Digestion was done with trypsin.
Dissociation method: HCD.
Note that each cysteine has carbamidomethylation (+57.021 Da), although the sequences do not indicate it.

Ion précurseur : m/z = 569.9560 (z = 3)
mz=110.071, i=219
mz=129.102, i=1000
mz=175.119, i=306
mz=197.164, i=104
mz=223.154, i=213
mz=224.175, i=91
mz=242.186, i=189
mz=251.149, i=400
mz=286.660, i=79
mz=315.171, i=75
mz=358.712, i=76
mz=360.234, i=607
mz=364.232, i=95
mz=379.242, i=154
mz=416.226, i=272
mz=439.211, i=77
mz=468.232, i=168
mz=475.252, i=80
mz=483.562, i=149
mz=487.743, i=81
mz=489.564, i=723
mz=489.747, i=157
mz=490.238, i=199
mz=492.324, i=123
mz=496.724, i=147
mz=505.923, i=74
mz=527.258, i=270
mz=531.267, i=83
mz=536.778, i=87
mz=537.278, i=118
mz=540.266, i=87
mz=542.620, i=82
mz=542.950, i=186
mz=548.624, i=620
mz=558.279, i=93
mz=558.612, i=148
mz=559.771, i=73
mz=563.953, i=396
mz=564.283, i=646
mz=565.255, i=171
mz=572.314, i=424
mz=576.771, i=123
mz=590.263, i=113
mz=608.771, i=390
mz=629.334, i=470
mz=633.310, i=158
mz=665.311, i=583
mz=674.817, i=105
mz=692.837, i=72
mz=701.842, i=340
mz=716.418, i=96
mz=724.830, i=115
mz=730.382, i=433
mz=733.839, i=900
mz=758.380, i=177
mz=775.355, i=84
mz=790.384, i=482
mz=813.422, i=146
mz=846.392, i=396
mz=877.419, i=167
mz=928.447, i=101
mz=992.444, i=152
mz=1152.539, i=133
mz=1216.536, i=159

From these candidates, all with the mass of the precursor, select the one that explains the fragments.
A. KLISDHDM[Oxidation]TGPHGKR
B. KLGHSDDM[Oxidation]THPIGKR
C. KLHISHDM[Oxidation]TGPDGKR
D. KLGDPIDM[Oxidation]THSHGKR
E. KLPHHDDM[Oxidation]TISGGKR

Candidate C, KLHISHDM[Oxidation]TGPDGKR.

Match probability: 0.99
Annotated peaks: y(1) 175.119; y(3) 360.234; y(5) 572.314; y(5)²⁺ 286.660; y(6) 629.334; y(6)²⁺ 315.171; y(7) 730.382; y(8) 877.419; y(8)²⁺ 439.211; y(9) 992.444; y(9)²⁺ 496.724; y(10)²⁺ 565.255; y(11) 1216.536; y(11)²⁺ 608.771; y(12)²⁺ 665.311; y(13)²⁺ 733.839; y(13)³⁺ 489.564; y(14)²⁺ 790.384; y(14)³⁺ 527.258; b(2) 242.186; b(3) 379.242; b(4) 492.324; b(6) 716.418; b(6)²⁺ 358.712; b(7)²⁺ 416.226; b(8)²⁺ 489.747; b(9)²⁺ 540.266; b(12)²⁺ 674.817; y(8)-CH4SO 813.422; y(9)-CH4SO 928.447; y(11)-CH4SO 1152.539; y(11)-CH4SO²⁺ 576.771; y(12)-CH4SO²⁺ 633.310; y(13)-CH4SO²⁺ 701.842; y(13)-H2O²⁺ 724.830; y(14)-CH4SO²⁺ 758.380; b(2)-H2O 224.175; b(9)-H2O²⁺ 531.267; b(10)-H2O²⁺ 559.771; precursor-CH4SO³⁺ 548.624; precursor-H2O³⁺ 563.953; precursor-NH3³⁺ 564.283; int(LH-CO) 223.154; int(LH) 251.149; int(LHI) 364.232; imm. H 110.071